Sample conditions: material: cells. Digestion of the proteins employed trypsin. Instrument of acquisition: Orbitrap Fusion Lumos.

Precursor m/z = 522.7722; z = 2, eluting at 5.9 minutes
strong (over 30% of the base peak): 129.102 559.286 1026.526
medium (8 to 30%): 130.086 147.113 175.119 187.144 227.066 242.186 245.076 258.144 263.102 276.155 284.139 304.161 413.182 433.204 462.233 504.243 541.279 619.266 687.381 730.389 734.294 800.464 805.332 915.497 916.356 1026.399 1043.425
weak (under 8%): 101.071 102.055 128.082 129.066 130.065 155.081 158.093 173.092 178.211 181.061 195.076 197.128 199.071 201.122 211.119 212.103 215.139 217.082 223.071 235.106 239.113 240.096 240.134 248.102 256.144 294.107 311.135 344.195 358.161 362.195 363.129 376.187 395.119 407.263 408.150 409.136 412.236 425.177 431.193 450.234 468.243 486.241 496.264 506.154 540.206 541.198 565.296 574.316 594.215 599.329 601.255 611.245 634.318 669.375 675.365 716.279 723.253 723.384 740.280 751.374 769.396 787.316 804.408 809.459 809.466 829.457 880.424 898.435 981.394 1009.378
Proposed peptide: EDLKPWEK (near certain)
Mods: none | Formula: C48H73N11O15 | Error: +1.0 ppm | Matched intensity: 47% | Cleavages seen: 7 of 7 | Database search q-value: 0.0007 | Observed mass: 1043.530 Da
Identified fragments:
* 102.055 = a1
* 129.102 = y1-H2O
* 130.086 = y1-NH3
* 147.113 = y1
* 217.082 = a2
* 227.066 = b2-H2O
* 245.076 = b2
* 258.144 = y2-H2O
* 276.155 = y2
* 344.195 = y5^2+
* 358.161 = b3
* 412.236 = int(KPW)
* 413.182 = int(PWE)
* 462.233 = y3
* 468.243 = b4-H2O
* 541.279 = y4-H2O
* 559.286 = y4
* 565.296 = b5-H2O
* 669.375 = y5-H2O
* 687.381 = y5
* 751.374 = b6-H2O
* 769.396 = b6
* 800.464 = y6
* 880.424 = b7-H2O
* 898.435 = b7
* 915.497 = y7